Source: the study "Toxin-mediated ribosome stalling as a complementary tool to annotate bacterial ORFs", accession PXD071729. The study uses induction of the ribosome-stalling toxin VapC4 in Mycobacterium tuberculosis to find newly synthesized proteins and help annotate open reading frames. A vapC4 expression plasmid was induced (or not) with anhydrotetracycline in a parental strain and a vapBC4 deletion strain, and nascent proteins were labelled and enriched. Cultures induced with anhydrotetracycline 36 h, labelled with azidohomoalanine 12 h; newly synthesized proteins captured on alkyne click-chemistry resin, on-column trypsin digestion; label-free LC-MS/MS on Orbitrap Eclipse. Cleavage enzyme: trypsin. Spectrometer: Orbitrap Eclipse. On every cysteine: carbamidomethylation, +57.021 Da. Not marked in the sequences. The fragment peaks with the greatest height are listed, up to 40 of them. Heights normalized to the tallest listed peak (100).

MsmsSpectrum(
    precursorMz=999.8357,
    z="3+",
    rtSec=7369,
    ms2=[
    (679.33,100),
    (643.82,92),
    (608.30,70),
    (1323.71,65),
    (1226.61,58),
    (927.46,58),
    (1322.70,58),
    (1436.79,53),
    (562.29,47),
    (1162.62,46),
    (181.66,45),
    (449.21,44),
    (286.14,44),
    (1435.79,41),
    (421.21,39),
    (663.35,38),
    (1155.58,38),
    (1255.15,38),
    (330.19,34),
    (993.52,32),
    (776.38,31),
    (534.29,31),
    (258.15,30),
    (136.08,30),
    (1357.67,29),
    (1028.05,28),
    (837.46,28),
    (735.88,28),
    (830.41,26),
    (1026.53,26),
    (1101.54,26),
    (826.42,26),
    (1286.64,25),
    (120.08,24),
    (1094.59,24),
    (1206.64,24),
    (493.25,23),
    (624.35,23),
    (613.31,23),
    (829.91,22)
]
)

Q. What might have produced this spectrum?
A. FGATHVYPDINAALMGIAEVTYGLM[Oxidation]AQK, probability 99%

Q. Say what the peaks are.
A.
120.08,immonium F
136.08,immonium Y
258.15,y_2-17
421.21,int. VTYG
493.25,y_4
608.30,b_11^2
613.31,b_6
643.82,b_12^2
663.35,y_6
679.33,b_13^2
735.88,b_14^2
776.38,b_7
826.42,y_7
829.91,b_16^2
830.41,b_16^2 13C
927.46,y_8
1026.53,y_9
1101.54,b_10
1155.58,y_10
1162.62,y_11-64
1226.61,y_11
1286.64,b_12
1357.67,b_13

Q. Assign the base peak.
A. m/z 679.33 corresponds to b_13^2, i.e. the first 13 residues (FGATHVYPDINAA), charge 2+.

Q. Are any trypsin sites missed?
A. No.

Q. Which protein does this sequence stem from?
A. Alcohol dehydrogenase B (adhB, P9WQC7), residues 230 to 257.